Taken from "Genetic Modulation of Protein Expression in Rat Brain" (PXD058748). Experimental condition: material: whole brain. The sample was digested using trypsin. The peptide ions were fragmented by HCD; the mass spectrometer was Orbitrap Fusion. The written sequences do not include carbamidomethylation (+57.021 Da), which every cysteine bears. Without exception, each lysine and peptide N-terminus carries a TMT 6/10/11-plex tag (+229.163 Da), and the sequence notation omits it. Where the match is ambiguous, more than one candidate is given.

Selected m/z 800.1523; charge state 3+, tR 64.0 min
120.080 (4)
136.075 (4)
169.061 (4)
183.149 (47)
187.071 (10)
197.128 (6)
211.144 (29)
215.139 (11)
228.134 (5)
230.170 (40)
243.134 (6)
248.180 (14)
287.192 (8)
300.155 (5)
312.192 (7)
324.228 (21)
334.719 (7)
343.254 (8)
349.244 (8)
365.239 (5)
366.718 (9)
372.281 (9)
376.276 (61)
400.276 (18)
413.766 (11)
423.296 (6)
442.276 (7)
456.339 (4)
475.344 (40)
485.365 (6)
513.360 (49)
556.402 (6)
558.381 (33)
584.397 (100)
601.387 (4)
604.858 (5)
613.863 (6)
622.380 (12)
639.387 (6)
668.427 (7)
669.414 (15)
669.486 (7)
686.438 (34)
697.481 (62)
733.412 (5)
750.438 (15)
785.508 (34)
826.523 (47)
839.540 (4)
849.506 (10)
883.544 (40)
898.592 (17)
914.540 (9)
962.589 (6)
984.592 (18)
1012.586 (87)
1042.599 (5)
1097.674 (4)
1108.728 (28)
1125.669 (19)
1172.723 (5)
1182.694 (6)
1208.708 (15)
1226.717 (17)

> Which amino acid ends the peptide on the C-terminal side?
K = lysine.

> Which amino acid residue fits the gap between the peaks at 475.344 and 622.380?
The step is 147.036; methionine (M) with oxidation has residue mass 147.035 and matches it.

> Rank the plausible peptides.
#1 GLLALEGELTPILVQM[+15.9949]VK (prob. 0.99)

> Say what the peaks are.
169.061 (internal-EG-H2O) | 183.149 (internal-PI-CO) | 187.071 (internal-EG) | 197.128 (internal-LT-H2O) | 211.144 (internal-PI) | 215.139 (internal-LT) | 228.134 (internal-VQ) | 230.170 (whole tag) | 243.134 (internal-LE) | 287.192 (b1) | 300.155 (internal-LEG) | 312.192 (internal-LTP) | 324.228 (internal-PIL) | 372.281 (a2) | 376.276 (y1) | 400.276 (b2) | 423.296 (internal-PILV) | 475.344 (y2) | 485.365 (a3) | 513.360 (b3) | 556.402 (a4) | 558.381 (y3-CH4SO) | 584.397 (b4) | 622.380 (y3) | 669.486 (a5) | 686.438 (y4-CH4SO) | 697.481 (b5) | 733.412 (y4-NH3) | 750.438 (y4) | 785.508 (y5-CH4SO) | 826.523 (b6) | 849.506 (y5) | 883.544 (b7) | 898.592 (y6-CH4SO) | 962.589 (y6) | 984.592 (a8) | 1012.586 (b8) | 1097.674 (a9) | 1108.728 (y8-CH4SO) | 1125.669 (b9) | 1172.723 (y8) | 1208.708 (b10-H2O) | 1226.717 (b10)

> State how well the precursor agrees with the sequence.
Theory gives m/z 800.1514; the error is then +1.2 ppm.

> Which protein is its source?
Inositol hexakisphosphate and diphosphoinositol-pentakisphosphate kinase 1 (Ppip5k1, P0C644), residues 594 to 611; number of other genes with the same peptide: 2.

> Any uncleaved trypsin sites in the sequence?
None were missed.